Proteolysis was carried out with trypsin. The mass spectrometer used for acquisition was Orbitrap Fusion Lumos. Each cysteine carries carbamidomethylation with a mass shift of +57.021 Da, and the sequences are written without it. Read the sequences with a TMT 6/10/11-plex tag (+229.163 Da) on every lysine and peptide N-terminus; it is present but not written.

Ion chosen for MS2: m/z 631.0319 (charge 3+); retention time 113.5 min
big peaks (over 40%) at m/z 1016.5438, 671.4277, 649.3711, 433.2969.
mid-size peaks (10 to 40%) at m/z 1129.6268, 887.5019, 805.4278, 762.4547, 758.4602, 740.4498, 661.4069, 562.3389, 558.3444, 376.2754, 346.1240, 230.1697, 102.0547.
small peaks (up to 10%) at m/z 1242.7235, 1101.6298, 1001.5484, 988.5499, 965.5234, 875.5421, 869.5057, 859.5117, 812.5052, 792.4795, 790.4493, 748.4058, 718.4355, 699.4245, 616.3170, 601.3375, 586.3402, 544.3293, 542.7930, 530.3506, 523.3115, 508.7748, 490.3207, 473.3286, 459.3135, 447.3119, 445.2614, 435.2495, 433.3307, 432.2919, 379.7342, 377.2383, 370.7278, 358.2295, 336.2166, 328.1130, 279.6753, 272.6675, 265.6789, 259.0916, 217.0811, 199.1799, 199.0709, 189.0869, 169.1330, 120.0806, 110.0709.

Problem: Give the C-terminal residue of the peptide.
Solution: The residue is lysine (K).

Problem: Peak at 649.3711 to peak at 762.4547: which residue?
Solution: The spacing comes out at 113.0836. That corresponds to leucine or isoleucine (L/I), residue mass 113.0841.

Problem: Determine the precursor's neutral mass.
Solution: Computed: 1890.074 Da. Method: (m/z − 1.00728) × 3.

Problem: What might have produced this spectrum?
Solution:
1. QSIISEELISEGK (firm, 99%)

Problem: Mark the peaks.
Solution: 102.0547 immonium E, 189.0869 int(SE-CO), 199.0709 int(SE-H2O), 217.0811 int(SE), 230.1697 cleaved tag, 259.0916 int(EE), 272.6675 y3-H2O++, 328.1130 int(SEE-H2O), 346.1240 int(SEE), 358.2295 b1, 376.2754 y1, 433.2969 y2, 445.2614 b2, 530.3506 a3, 544.3293 y3-H2O, 558.3444 b3, 562.3389 y3, 649.3711 y4, 671.4277 b4, 740.4498 b5-H2O, 758.4602 b5, 762.4547 y5, 859.5117 a6, 875.5421 y6, 887.5019 b6, 988.5499 a7, 1016.5438 b7, 1101.6298 a8, 1129.6268 b8, 1242.7235 b9

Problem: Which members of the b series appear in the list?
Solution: b1, b2, b3, b4, b5, b6, b7, b8 and b9.

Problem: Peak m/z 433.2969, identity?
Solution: What appears at m/z 433.2969 is y2, namely the last 2 residues (GK), charge 1+.